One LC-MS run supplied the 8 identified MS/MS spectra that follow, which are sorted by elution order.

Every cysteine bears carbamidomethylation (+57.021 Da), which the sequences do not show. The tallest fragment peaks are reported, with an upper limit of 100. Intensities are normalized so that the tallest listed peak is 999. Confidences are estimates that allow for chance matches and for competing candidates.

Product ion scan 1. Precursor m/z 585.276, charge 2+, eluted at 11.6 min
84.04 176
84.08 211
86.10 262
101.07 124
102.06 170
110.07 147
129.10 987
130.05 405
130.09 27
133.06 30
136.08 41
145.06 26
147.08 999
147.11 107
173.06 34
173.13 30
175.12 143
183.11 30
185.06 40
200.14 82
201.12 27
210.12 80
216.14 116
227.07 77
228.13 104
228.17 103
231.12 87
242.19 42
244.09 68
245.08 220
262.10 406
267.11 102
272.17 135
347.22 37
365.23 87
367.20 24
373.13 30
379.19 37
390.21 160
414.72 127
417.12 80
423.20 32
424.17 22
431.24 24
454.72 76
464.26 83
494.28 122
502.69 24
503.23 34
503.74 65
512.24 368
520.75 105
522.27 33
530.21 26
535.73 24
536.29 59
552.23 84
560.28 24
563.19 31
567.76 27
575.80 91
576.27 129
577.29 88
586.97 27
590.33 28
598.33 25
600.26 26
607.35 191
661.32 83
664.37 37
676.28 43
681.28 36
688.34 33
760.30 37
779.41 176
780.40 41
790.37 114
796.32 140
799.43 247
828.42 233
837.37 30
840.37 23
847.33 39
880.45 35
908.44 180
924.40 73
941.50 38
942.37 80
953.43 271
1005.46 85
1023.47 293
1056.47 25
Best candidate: VKHELGDEDQ
P(correct): 99%
Next best: nothing close
Fragment ions: 84.04 (imm(E-18)), 84.08 (imm(K-17)), 86.10 (imm(L/I)), 101.07 (imm(Q)), 102.06 (imm(E)), 110.07 (imm(H)), 130.05 (y1-17), 145.06 (int(GD-28)), 147.08 (y1), 173.06 (int(GD)), 228.17 (b2), 244.09 (y2-18), 245.08 (y2-17), 262.10 (y2), 267.11 (int(HE)), 347.22 (b3-18), 365.23 (b3), 373.13 (y3-18), 390.21 (b7^2+), 417.12 (int(GDED)), 454.72 (b8^2+), 494.28 (b4), 503.23 (b9-18^2+), 512.24 (b9^2+), 535.73 (y9^2+), 563.19 (y5), 576.27 (parent-18^2+), 590.33 (b5-17), 607.35 (b5), 664.37 (b6), 676.28 (y6), 779.41 (b7), 880.45 (a8), 908.44 (b8), 942.37 (y8), 1005.46 (b9-18), 1023.47 (b9)

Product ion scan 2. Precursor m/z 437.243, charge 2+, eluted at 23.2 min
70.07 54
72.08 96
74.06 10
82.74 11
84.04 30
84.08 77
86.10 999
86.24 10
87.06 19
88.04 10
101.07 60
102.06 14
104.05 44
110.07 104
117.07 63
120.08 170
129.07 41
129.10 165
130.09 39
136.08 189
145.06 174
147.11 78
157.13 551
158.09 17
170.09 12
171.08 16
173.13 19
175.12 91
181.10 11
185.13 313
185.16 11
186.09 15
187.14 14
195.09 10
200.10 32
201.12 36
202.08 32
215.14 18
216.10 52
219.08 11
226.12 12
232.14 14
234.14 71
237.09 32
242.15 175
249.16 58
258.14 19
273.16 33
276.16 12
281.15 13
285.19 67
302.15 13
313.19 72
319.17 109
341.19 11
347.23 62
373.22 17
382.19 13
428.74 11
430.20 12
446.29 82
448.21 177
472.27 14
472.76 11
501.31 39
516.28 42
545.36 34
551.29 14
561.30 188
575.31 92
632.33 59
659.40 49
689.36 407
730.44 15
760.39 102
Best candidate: LAGALESGR
P(correct): 99%
Next best: nothing close
Fragment ions: 84.04 (imm(E-18)), 86.10 (imm(L/I)), 101.07 (int(AG-28)), 102.06 (imm(E)), 129.07 (int(AG)), 157.13 (a2), 158.09 (y1-17), 175.12 (y1), 185.13 (b2), 200.10 (int(AGA)), 216.10 (y4-17^2+), 232.14 (y2), 242.15 (b3), 281.15 (y5^2+), 285.19 (a4), 302.15 (y3-17), 313.19 (b4), 319.17 (y3), 430.20 (y4-18), 448.21 (y4), 561.30 (y5), 632.33 (y6), 689.36 (y7), 760.39 (y8)
Probable second peptide in the scan: SGANVVLSK (2+), giving 145.06 (b2), 147.11 (y1), 234.14 (y2), 347.23 (y3), 446.29 (y4), 545.36 (y5), 659.40 (y6)

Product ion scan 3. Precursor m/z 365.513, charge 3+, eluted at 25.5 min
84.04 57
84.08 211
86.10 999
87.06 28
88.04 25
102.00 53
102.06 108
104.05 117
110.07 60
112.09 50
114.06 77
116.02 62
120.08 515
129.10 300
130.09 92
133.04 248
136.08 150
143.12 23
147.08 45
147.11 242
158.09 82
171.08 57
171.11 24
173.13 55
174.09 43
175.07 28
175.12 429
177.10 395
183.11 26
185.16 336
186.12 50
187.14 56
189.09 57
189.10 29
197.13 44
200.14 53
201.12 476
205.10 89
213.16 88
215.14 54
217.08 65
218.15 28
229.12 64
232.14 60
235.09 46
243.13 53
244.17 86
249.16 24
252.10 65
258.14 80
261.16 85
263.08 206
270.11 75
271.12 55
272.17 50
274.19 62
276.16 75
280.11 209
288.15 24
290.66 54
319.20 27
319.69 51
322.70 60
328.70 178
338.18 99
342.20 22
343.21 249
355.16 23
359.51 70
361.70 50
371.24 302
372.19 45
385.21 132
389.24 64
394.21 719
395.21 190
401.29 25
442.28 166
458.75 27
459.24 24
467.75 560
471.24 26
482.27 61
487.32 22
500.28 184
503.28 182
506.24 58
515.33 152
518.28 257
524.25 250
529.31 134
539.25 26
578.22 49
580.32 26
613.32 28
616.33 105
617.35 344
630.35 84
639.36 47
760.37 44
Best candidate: CFMREPVR
P(correct): 99%
Next best: nothing close
Fragment ions: 84.04 (imm(E-18)), 102.06 (imm(E)), 104.05 (imm(M)), 112.09 (imm(R-17)), 120.08 (imm(F)), 133.04 (a1), 158.09 (y1-17), 175.12 (y1), 186.12 (y3^2+), 274.19 (y2), 280.11 (a2), 319.69 (y5-18^2+), 328.70 (y5^2+), 359.51 (parent-18^3+), 371.24 (y3), 385.21 (y6-18^2+), 394.21 (y6^2+), 458.75 (y7-18^2+), 459.24 (y7-17^2+), 467.75 (y7^2+), 482.27 (y4-18), 578.22 (b4-17), 639.36 (y5-17)

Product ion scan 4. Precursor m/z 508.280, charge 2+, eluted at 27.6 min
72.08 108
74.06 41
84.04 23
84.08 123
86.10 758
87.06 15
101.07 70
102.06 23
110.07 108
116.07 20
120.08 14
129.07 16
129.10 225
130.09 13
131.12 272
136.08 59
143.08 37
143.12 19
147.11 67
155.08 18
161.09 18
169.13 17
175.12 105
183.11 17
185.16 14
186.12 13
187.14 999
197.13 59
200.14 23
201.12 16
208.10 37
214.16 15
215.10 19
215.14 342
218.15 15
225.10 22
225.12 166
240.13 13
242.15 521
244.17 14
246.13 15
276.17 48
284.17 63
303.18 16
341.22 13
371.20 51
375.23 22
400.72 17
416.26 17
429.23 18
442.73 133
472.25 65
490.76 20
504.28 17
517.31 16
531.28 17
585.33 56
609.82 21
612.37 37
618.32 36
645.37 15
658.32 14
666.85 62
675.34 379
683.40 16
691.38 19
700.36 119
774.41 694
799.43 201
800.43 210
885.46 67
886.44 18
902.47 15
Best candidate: LQVGNEVTR
P(correct): 99%
Next best: nothing close
Fragment ions: 72.08 (imm(V)), 74.06 (imm(T)), 84.04 (imm(E-18)), 86.10 (imm(L/I)), 87.06 (imm(N)), 101.07 (imm(Q)), 102.06 (imm(E)), 175.12 (y1), 183.11 (int(VT-18)), 201.12 (int(VT)), 214.16 (a2), 225.12 (b2-17), 242.15 (b2), 276.17 (y2), 341.22 (b3), 375.23 (y3), 442.73 (y8-18^2+), 504.28 (y4), 618.32 (y5), 675.34 (y6), 774.41 (y7), 902.47 (y8)
Probable second peptide in the scan: TIVDITSHK (2+), giving 147.11 (y1), 215.14 (b2), 284.17 (y2), 371.20 (y3), 429.23 (b4), 472.25 (y4), 585.33 (y5), 700.36 (y6), 799.43 (y7)

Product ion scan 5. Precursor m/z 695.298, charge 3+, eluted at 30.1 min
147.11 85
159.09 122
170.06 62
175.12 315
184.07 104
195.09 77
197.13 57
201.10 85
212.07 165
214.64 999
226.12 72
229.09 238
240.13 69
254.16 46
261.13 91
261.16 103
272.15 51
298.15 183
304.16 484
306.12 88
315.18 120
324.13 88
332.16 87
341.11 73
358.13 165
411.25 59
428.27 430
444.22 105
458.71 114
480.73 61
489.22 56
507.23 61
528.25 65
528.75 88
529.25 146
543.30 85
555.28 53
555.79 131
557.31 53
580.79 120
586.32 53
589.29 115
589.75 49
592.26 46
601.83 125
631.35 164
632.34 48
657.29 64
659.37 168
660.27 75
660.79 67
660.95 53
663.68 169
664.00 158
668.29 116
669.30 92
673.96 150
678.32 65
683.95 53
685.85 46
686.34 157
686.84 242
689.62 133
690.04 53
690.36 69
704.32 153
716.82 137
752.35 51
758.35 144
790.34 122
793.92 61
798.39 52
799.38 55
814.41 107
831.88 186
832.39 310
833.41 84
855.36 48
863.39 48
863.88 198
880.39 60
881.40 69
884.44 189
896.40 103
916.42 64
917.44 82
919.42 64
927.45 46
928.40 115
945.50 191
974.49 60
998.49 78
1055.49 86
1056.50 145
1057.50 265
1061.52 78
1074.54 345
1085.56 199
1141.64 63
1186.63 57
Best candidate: NNEFM(+15.99)LCKDEEDDPRR
P(correct): 99%
Next best: nothing close
Fragment ions: 175.12 (y1), 201.10 (a2), 212.07 (b2-17), 214.64 (y3^2+), 229.09 (b2), 272.15 (y4^2+), 341.11 (b3-17), 358.13 (b3), 411.25 (y3-17), 428.27 (y3), 458.71 (y7^2+), 543.30 (y4), 657.29 (y15^3+), 673.96 (parent-64^3+), 689.62 (parent-17^3+), 716.82 (y11^2+), 758.35 (y12-64^2+), 790.34 (y12^2+), 831.88 (y13-64^2+), 855.36 (y13-17^2+), 863.88 (y13^2+), 896.40 (y14-64^2+), 916.42 (y7), 928.40 (y14^2+)

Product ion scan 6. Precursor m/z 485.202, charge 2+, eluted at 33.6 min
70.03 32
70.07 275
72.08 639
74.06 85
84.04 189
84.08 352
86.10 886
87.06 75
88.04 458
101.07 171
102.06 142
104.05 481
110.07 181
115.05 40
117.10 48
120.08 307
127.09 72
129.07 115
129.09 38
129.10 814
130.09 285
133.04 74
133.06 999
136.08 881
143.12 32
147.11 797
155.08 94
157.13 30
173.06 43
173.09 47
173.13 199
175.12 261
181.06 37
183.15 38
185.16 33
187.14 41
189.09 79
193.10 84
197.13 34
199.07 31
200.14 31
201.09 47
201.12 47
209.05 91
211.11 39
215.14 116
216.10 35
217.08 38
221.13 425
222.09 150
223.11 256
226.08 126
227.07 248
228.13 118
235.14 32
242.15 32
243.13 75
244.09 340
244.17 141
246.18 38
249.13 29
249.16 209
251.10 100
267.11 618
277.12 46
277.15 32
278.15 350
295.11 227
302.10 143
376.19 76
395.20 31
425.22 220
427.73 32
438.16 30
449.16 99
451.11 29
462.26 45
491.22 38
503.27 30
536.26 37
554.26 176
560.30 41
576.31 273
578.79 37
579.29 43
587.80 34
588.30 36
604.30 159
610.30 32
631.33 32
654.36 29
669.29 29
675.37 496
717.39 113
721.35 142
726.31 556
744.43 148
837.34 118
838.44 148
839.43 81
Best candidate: DQGDEFMK
P(correct): 99%
Next best: nothing close
Fragment ions: 84.04 (imm(E-18)), 84.08 (imm(K-17)), 88.04 (a1), 101.07 (imm(Q)), 102.06 (imm(E)), 104.05 (imm(M)), 120.08 (imm(F)), 129.10 (y1-18), 130.09 (y1-17), 147.11 (y1), 216.10 (a2), 226.08 (b2-18), 227.07 (b2-17), 244.09 (b2), 278.15 (y2), 302.10 (int(GDE)), 425.22 (y3), 536.26 (y4-18), 554.26 (y4), 669.29 (y5), 726.31 (y6), 837.34 (y7-17)

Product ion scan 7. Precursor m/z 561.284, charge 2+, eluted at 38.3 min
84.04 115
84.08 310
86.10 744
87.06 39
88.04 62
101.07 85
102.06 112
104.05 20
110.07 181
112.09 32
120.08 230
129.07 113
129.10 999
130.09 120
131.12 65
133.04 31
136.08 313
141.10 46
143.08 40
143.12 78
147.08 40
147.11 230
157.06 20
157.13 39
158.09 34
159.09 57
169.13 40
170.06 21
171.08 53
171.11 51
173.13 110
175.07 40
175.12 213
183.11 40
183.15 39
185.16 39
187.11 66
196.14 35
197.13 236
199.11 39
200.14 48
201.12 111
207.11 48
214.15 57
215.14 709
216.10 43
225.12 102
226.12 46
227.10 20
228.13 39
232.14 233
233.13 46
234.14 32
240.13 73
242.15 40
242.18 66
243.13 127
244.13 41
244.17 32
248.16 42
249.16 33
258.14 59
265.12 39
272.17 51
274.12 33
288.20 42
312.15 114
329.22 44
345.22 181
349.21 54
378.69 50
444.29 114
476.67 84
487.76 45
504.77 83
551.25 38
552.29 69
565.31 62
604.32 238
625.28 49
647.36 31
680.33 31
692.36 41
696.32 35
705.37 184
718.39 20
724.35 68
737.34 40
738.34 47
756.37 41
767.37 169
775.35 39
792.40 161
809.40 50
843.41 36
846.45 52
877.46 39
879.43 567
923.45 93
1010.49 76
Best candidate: EISSTCVLGR
P(correct): 99%
Next best: nothing close
Fragment ions: 84.04 (imm(E-18)), 86.10 (imm(L/I)), 102.06 (a1), 112.09 (imm(R-17)), 133.04 (imm(C(cam))), 158.09 (y1-17), 175.12 (y1), 215.14 (a2), 225.12 (b2-18), 232.14 (y2), 243.13 (b2), 312.15 (b3-18), 345.22 (y3), 444.29 (y4), 487.76 (y9-18^2+), 604.32 (y5), 705.37 (y6), 792.40 (y7), 879.43 (y8)

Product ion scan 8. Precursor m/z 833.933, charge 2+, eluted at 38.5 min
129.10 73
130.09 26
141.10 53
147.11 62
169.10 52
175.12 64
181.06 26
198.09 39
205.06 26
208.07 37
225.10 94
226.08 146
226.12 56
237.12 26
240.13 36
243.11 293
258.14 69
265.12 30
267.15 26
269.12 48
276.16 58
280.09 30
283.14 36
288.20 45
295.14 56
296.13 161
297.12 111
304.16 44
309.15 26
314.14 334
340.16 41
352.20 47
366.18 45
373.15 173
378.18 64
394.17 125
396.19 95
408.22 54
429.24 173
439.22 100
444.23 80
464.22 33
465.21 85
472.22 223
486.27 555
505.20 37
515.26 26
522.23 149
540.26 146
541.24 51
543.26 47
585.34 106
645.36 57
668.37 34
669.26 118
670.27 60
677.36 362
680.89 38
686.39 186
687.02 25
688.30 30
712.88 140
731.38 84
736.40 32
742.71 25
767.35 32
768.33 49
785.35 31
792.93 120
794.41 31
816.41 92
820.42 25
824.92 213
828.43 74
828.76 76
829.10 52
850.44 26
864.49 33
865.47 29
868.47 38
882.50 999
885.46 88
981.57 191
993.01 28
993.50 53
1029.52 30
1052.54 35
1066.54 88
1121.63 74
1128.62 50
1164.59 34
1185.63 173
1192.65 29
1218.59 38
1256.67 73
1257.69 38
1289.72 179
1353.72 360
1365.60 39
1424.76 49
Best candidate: QNAPAGM(+15.99)VPVTVGPGQK
P(correct): 99%
Next best: nothing close
Fragment ions: 129.10 (y1-18), 130.09 (y1-17), 141.10 (int(AP-28)), 147.11 (y1), 169.10 (int(AP)), 205.06 (int(GM(+15.99))), 225.10 (b2-18), 226.08 (b2-17), 226.12 (int(PAG)), 240.13 (int(APA)), 243.11 (b2), 258.14 (y2-17), 283.14 (int(NAP)), 296.13 (b3-18), 297.12 (b3-17), 314.14 (b3), 340.16 (int(GPGQ)), 373.15 (int(PAGM(+15.99))), 394.17 (b4-17), 429.24 (y4), 464.22 (b5-18), 465.21 (b5-17), 472.22 (int(PAGM(+15.99)V)), 486.27 (y5), 522.23 (b6-17), 585.34 (y6), 645.36 (y14-64^2+), 668.37 (y7-18), 669.26 (b7-17), 677.36 (y14^2+), 680.89 (y15-64^2+), 686.39 (y7), 712.88 (y15^2+), 767.35 (b8-18), 768.33 (b8-17), 785.35 (b8), 824.92 (parent-18^2+), 864.49 (y9-18), 865.47 (y9-17), 882.50 (y9), 981.57 (y10), 1121.63 (y12-64), 1185.63 (y12), 1256.67 (y13), 1289.72 (y14-64), 1353.72 (y14), 1424.76 (y15)

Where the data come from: Organism(s): Nasonia vitripennis. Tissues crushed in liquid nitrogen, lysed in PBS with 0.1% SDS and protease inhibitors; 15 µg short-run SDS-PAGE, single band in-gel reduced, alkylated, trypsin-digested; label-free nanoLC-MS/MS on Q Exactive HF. Proteins were cut into peptides with trypsin. Recorded on Q Exactive HF.